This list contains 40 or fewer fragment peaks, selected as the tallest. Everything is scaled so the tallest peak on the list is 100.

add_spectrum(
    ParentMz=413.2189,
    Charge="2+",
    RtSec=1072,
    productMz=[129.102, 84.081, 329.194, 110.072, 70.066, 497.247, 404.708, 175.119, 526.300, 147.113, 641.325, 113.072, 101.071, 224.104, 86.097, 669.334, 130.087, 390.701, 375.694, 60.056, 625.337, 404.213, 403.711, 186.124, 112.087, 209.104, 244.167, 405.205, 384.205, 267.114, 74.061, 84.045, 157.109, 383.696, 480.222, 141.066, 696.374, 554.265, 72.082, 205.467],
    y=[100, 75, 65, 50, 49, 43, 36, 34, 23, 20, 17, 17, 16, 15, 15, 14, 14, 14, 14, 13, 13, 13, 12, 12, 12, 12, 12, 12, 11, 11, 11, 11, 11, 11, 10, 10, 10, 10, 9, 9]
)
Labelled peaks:
175.119	y1
329.194	y3
669.334	y6
497.247	b4
554.265	b5
157.109	y1-H2O
480.222	b4-NH3
404.213	precursor-H2O 2+
404.708	precursor-NH3 2+
70.066	P immonium
84.045	Q-NH3 immonium
101.071	Q immonium
112.087	R-NH3 immonium
Ranked matches:
1) RPQDGPR (prob. 98%)
Modified residues: none | Molecular formula: C33H56N14O11 | Theoretical neutral mass: 824.4253 Da | Bonds covered: 4 of 6 | Protein match: Histone-lysine N-methyltransferase SETD1A (SETD1A, O15047) | Residues: 1481-1487 | Species: Homo sapiens | Measured neutral mass: 824.423 Da | Stretches of unproven order: P2-D4

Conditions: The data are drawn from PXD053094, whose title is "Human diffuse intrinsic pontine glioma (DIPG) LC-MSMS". Sampled organism(s): Homo sapiens. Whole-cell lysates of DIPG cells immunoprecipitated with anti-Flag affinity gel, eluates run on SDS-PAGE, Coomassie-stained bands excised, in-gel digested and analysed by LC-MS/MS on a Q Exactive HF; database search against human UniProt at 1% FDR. Experimental condition: material: anti-Flag immunoprecipitate from whole-cell lysate; extract: Flag affinity pull-down, SDS-PAGE gel bands. Protein cleavage by trypsin. Measured on Q Exactive HF (HCD).